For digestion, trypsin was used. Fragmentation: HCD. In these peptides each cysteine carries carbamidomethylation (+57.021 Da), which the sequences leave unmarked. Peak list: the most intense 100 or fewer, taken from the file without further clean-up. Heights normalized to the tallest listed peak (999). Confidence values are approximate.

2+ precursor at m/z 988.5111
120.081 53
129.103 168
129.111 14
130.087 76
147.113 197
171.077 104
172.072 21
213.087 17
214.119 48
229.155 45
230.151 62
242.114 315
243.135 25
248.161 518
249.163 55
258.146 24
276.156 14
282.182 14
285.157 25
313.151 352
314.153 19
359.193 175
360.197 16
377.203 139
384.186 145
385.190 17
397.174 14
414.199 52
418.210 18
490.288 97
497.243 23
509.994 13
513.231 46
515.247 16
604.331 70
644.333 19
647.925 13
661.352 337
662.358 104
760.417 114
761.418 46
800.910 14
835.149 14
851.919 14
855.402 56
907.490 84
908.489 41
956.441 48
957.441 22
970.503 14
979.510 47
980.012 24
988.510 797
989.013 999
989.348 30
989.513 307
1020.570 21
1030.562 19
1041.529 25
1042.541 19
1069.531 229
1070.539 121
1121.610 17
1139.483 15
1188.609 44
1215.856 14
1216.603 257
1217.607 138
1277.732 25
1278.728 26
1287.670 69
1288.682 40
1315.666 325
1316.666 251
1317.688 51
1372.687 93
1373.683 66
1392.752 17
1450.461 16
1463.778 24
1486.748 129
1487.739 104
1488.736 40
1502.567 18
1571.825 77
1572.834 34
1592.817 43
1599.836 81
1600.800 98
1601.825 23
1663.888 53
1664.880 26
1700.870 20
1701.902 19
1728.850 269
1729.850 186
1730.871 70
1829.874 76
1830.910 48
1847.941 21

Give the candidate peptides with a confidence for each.
#1 [Acetyl]-GAAAAEADRTLFVGNLETK (prob. 0.99)

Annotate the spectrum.
m/z 989.013: prec^2+ M+1
m/z 988.510: prec^2+
m/z 248.161: y2
m/z 313.151: b4
m/z 661.352: y6
m/z 1315.666: b13
m/z 242.114: b3
m/z 989.513: prec^2+ M+2
m/z 1728.850: b17
m/z 1216.603: b12
m/z 1316.666: b13 M+1
m/z 1069.531: b11
m/z 147.113: y1
m/z 1729.850: b17 M+1
m/z 359.193: y3-H2O
m/z 129.103: y1-H2O
m/z 384.186: b5
m/z 377.203: y3
m/z 1217.607: b12 M+1
m/z 1486.748: b15
m/z 1070.539: b11 M+1
m/z 760.417: y7
m/z 662.358: y6 M+1
m/z 1487.739: b15 M+1
m/z 171.077: b2
m/z 490.288: y4
m/z 1372.687: b14
m/z 907.490: y8
m/z 1599.836: b16
m/z 1571.825: a16
m/z 1829.874: b18
m/z 130.087: y1-NH3
m/z 604.331: y5
m/z 1287.670: a13
m/z 1373.683: b14 M+1
m/z 230.151: y2-H2O
m/z 855.402: b9
m/z 249.163: y2 M+1
m/z 1663.888: y15
m/z 120.081: imm(F)
m/z 414.199: int. GNLE
m/z 956.441: b10
m/z 214.119: a3
m/z 979.510: prec-H2O^2+
m/z 761.418: y7 M+1
m/z 513.231: b6
m/z 1188.609: a12
m/z 1592.817: y14
m/z 908.489: y8 M+1
m/z 1488.736: b15 M+2
m/z 1288.682: a13 M+1
m/z 1572.834: a16 M+1
m/z 1664.880: y15 M+1
m/z 1278.728: y11 M+1
m/z 243.135: int. LE
m/z 1041.529: a11
m/z 1277.732: y11
m/z 285.157: a4
m/z 1463.778: y13
m/z 980.012: prec-H2O^2+ M+1
m/z 957.441: b10 M+1
m/z 1020.570: y9
m/z 172.072: int. GN
m/z 1700.870: a17
m/z 1042.541: a11 M+1
m/z 314.153: b4 M+1
m/z 644.333: y6-NH3
m/z 418.210: int. FVGN
m/z 385.190: b5 M+1
m/z 1392.752: y12
m/z 1121.610: y10
m/z 360.197: y3-H2O M+1

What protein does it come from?
RNA-binding protein 7 (RBM7, Q9Y580), residues 2 to 20.

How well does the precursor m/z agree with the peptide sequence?
The mass error is +3.3 ppm, as the calculated m/z is 988.5078.

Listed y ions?
y1, y2, y3, y4, y5, y6, y7, y8, y9, y10, y11, y12, y13, y14 and y15.